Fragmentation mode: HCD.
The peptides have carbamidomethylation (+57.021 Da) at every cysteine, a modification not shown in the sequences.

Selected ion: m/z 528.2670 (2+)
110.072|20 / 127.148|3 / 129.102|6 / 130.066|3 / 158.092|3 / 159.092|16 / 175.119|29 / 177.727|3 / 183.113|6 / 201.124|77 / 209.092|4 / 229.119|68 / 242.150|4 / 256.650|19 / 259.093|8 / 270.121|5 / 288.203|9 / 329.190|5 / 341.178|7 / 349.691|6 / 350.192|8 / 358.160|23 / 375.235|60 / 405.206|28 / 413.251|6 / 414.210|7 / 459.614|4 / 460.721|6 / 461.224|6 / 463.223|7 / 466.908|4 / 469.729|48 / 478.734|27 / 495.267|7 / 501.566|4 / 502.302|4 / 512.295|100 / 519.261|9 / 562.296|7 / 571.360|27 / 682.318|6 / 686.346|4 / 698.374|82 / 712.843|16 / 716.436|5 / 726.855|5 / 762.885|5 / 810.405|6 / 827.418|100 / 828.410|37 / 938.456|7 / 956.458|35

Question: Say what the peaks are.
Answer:
ion	m/z
y1 +R	175.119
y2 +L	288.203
y3 +S	375.235
y4 +H	512.295
y4²⁺	256.650
y5 +W	698.374
y5²⁺	349.691
y6 +Q[Deamidated]	827.418
y6²⁺	414.210
y7 +E	956.458
y7²⁺	478.734
b2 +VE	229.119
b3 +Q[Deamidated]	358.160
y1-NH3	158.092
y4-NH3	495.267
y5-NH3²⁺	341.178
y6-H2O²⁺	405.206
y7-H2O	938.456
y7-H2O²⁺	469.729
a2	201.124
precursor-H2O²⁺	519.261
int EQ[Deamidated]	259.093
imm(H)	110.072
imm(W)	159.092

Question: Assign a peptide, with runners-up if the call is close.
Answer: VEQ[Deamidated]WHSLR
Confidence in the match: confident

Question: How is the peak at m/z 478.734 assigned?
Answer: The ion y7²⁺ accounts for m/z 478.734: the last 7 residues (EQWHSLR), charge 2+.

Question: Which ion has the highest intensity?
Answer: m/z 512.295 corresponds to y4, i.e. the last 4 residues (HSLR), charge 1+.